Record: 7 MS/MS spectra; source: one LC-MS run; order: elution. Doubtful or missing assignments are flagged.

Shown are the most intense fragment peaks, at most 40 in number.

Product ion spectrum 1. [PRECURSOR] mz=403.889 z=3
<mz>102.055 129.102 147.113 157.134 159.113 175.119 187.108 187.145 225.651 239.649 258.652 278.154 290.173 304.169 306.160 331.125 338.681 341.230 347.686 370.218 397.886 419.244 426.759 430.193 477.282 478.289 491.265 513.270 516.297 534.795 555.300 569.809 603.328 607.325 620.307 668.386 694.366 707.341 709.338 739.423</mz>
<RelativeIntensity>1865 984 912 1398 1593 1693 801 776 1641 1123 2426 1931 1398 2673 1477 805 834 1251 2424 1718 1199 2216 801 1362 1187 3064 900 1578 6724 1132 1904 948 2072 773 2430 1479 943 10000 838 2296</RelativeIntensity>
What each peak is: 102.06 = E immonium; 157.13 = a2; 175.12 = y1; 239.65 = b4 2+; 258.65 = y4 2+; 304.17 = b5 2+; 306.16 = y2; 338.68 = b6-H2O 2+; 341.23 = b3; 347.69 = b6 2+; 397.89 = precursor-H2O 3+; 419.24 = y3; 478.29 = b4; 513.27 = y8 2+; 516.30 = y4; 569.81 = y9 2+; 603.33 = y5; 694.37 = b6
Ranking:
* AIRHESPLMR [0.99]

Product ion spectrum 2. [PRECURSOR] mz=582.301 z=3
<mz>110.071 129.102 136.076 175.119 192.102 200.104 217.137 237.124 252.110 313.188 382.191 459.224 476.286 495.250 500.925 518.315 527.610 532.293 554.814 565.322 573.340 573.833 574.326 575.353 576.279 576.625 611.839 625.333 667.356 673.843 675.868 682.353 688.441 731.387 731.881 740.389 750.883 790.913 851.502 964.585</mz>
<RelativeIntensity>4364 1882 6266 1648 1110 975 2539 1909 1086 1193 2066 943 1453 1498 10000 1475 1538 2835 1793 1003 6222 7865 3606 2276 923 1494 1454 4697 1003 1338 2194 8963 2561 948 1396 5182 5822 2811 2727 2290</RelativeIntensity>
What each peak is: 110.07 = H immonium; 136.08 = Y immonium; 175.12 = y1; 237.12 = a2; 527.61 = y13 3+; 554.81 = y9 2+; 611.84 = y10 2+; 667.36 = y11-NH3 2+; 675.87 = y11 2+; 731.39 = y12-H2O 2+; 731.88 = y12-NH3 2+; 740.39 = y12 2+; 790.91 = y13 2+
Ranking:
* YTEQNHGLVEIERR picked at isotope +1 [0.99]

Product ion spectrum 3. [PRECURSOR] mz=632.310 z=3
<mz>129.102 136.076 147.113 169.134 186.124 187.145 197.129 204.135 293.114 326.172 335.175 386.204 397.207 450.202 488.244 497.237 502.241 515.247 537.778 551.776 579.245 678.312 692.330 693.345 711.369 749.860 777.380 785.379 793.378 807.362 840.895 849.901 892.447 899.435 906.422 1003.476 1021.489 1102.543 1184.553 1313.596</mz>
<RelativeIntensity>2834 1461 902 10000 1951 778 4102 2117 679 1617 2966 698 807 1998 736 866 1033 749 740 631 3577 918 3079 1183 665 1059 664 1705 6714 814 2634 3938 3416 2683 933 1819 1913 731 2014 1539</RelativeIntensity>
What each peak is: 129.10 = y1-H2O; 136.08 = Y immonium; 147.11 = y1; 169.13 = a2; 186.12 = y2-H2O; 197.13 = b2; 204.14 = y2; 293.11 = internal EY; 326.17 = b3; 335.18 = y3; 386.20 = internal EAGK; 397.21 = b4; 450.20 = y4; 502.24 = b9 2+; 551.78 = b10 2+; 579.25 = y5; 692.33 = y6; 711.37 = b7; 749.86 = y13 2+; 785.38 = y14 2+; 793.38 = y7; 840.90 = y15-H2O 2+; 849.90 = y15 2+; 892.45 = y8; 899.44 = y16 2+; 1003.48 = b9; 1021.49 = y9; 1102.54 = b10; 1184.55 = y10; 1313.60 = y11
Ranking:
* PVEAGKEYEVTIEDMGK [0.99]

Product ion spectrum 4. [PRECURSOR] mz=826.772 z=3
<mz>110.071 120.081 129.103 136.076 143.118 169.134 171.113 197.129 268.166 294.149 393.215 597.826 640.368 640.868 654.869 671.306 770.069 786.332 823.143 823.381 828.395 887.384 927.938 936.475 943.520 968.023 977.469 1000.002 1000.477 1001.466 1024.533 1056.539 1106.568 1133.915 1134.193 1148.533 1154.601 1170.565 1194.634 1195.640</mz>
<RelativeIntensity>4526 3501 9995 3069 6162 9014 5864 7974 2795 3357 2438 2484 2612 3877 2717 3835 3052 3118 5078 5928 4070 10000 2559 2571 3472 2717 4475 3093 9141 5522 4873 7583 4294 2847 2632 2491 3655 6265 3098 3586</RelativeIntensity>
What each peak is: 129.10 = y1-H2O; 136.08 = Y immonium; 143.12 = a2; 171.11 = b2; 268.17 = b3; 294.15 = y2; 393.22 = y3; 597.83 = b11 2+; 671.31 = y5; 786.33 = y6; 823.38 = y7-CH4SO; 887.38 = y7; 1000.48 = y8; 1106.57 = y10-CH4SO; 1170.57 = y10; 1194.63 = b11; 1195.64 = b11 M+1
Ranking:
* VAPVIDENDKLIGIITDYDVM[Oxidation]K picked at isotope +1 [0.90]

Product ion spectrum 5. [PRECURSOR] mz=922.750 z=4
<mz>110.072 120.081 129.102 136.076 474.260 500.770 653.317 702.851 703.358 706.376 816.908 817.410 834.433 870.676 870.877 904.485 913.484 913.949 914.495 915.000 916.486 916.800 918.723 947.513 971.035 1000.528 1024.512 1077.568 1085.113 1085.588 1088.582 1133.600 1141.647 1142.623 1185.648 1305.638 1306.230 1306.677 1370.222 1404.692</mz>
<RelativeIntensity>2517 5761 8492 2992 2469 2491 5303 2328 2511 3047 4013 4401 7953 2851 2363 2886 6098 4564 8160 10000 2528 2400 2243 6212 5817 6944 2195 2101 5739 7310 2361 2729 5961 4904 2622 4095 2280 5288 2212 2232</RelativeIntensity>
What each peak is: 120.08 = F immonium; 129.10 = y1-H2O; 474.26 = b8 2+; 500.77 = y10 2+; 653.32 = b11 2+; 702.85 = b12 2+; 703.36 = b12 2+ M+1; 706.38 = b6; 816.91 = b14 2+; 817.41 = b7-NH3; 834.43 = b7; 914.50 = y18 2+; 915.00 = y18 2+ M+1; 947.51 = b8; 971.04 = y19 2+; 1000.53 = y10; 1085.59 = b30 3+; 1141.65 = y22 2+; 1185.65 = y12; 1305.64 = b11; 1370.22 = y26 2+; 1404.69 = b12
Ranking:
* RIGMTFQIQDDVLDLIGDQKTIGKPVGSDIVEGK picked at isotope +2 [0.90]

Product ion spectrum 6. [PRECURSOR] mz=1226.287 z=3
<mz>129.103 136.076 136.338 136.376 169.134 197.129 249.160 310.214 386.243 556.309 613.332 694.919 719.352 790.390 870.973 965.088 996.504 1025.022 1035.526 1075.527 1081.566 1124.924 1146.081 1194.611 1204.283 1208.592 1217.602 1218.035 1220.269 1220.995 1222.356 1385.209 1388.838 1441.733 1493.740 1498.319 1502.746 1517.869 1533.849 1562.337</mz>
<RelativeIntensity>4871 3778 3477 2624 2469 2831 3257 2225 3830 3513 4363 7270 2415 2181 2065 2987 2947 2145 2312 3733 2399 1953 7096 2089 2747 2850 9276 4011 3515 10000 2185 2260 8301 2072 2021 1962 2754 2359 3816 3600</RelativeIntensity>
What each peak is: 129.10 = y1-H2O; 136.08 = Y immonium; 249.16 = a2; 310.21 = internal IPV; 719.35 = y7; 790.39 = y8; 1075.53 = y11; 1217.60 = y13; 1220.27 = precursor-H2O 3+; 1493.74 = y30-H2O 2+; 1502.75 = y30 2+
Ranking:
* YIPVISPIGVDHQGNDLN[Deamidated]LNADIAAGDIAGAMNAQK [0.15]
* YIPVISPIGVDHQGNDLNLN[Deamidated]ADIAAGDIAGAMNAQK [0.15]
* YIPVISPIGVDHQGN[Deamidated]DLNLNADIAAGDIAGAMNAQK [0.15]
* YIPVISPIGVDHQ[Deamidated]GNDLNLNADIAAGDIAGAMNAQK [0.05]
* other [0.50]

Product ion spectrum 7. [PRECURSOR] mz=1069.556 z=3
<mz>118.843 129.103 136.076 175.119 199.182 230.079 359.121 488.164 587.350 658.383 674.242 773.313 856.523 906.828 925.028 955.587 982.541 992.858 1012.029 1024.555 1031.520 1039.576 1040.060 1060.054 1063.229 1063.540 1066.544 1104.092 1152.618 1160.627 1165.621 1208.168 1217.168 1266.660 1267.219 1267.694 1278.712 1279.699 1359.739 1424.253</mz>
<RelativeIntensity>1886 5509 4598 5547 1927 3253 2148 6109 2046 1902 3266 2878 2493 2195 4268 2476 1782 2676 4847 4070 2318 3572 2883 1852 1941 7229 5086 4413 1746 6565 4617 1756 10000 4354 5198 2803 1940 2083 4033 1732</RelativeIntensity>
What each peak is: 136.08 = Y immonium; 175.12 = y1; 230.08 = b2; 359.12 = b3; 488.16 = b4; 674.24 = b5; 773.31 = b6; 925.03 = y14 2+; 982.54 = y15 2+; 992.86 = y23 3+; 1039.58 = y16 2+; 1063.23 = precursor-H2O 3+; 1063.54 = precursor-NH3 3+; 1104.09 = y17 2+; 1160.63 = y18 2+; 1208.17 = y19-H2O 2+; 1217.17 = y19 2+; 1359.74 = y21 2+; 1424.25 = y22 2+
Ranking:
* NDEEWVLLENDIYYRPELLELVERR picked at isotope +1 [0.90]

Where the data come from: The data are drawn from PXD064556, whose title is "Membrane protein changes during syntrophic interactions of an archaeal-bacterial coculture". Organisms in this study: Nitratidesulfovibrio vulgaris str. Hildenborough and Methanococcus maripaludis S2. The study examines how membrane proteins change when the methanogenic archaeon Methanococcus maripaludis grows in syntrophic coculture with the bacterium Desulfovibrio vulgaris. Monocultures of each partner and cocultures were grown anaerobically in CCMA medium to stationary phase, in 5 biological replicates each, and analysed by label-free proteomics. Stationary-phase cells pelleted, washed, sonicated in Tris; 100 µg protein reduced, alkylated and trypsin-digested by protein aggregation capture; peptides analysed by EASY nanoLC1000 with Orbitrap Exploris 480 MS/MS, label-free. Recorded for this sample: treatment: monoculture; material: whole cells; medium: CCMA medium, anaerobic, 37 °C; time: stationary phase. Proteins were subjected to digestion with trypsin. The spectra come from Orbitrap Exploris 480, and fragmentation was by HCD.